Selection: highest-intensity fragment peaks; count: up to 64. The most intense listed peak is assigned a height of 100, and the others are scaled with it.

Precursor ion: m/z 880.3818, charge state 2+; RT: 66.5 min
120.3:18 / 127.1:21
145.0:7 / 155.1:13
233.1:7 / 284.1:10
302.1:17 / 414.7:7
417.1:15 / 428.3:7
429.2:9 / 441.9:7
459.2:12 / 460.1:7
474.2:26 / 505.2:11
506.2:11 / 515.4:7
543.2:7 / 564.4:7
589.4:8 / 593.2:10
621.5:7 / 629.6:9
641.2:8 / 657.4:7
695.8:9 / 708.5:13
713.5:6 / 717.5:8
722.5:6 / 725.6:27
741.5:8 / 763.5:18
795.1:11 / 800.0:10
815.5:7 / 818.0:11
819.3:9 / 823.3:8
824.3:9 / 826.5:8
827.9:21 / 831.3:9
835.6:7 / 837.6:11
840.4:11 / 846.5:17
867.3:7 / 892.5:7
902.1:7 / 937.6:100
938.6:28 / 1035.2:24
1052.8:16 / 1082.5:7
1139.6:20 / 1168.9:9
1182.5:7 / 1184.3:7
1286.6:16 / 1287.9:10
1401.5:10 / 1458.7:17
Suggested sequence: GPFGDFSDPDGYTSAAR
Reliability: secure
Theoretical neutral mass: 1758.7485 Da | Error: +0.3 ppm | Share of listed intensity explained: 49% | Bond coverage: 10 of 16 | From protein: CoA ester lyase (mclA, P71503)
Matched peaks:
120.3:18 [imm F] / 127.1:21 [a2]
145.0:7 [unknown] / 155.1:13 [b2]
233.1:7 [unknown] / 284.1:10 [b3-H2O]
302.1:17 [b3] / 414.7:7 [unknown]
417.1:15 [unknown] / 428.3:7 [unknown]
429.2:9 [unknown] / 441.9:7 [unknown]
459.2:12 [unknown] / 460.1:7 [unknown]
474.2:26 [b5] / 505.2:11 [y5]
506.2:11 [unknown] / 515.4:7 [unknown]
543.2:7 [unknown] / 564.4:7 [unknown]
589.4:8 [unknown] / 593.2:10 [a6]
621.5:7 [b6] / 629.6:9 [unknown]
641.2:8 [unknown] / 657.4:7 [unknown]
695.8:9 [unknown] / 708.5:13 [b7]
713.5:6 [unknown] / 717.5:8 [unknown]
722.5:6 [unknown] / 725.6:27 [y7]
741.5:8 [unknown] / 763.5:18 [unknown]
795.1:11 [unknown] / 800.0:10 [unknown]
815.5:7 [unknown] / 818.0:11 [unknown]
819.3:9 [unknown] / 823.3:8 [unknown]
824.3:9 [unknown] / 826.5:8 [unknown]
827.9:21 [unknown] / 831.3:9 [unknown]
835.6:7 [unknown] / 837.6:11 [unknown]
840.4:11 [y8] / 846.5:17 [unknown]
867.3:7 [unknown] / 892.5:7 [a9]
902.1:7 [unknown] / 937.6:100 [y9]
938.6:28 [y9 isotope] / 1035.2:24 [unknown]
1052.8:16 [y10] / 1082.5:7 [unknown]
1139.6:20 [y11] / 1168.9:9 [unknown]
1182.5:7 [unknown] / 1184.3:7 [unknown]
1286.6:16 [y12] / 1287.9:10 [unknown]
1401.5:10 [y13] / 1458.7:17 [y14]

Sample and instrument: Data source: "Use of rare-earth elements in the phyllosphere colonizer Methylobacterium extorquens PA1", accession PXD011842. Source species: Methylorubrum extorquens PA1. Conditions of this sample: strain: PA1; material: bacterial cells. Proteins were digested with trypsin. MS2 spectra: HCD, acquired on Orbitrap Fusion. Expect fragment mass errors of up to 0.5 m/z.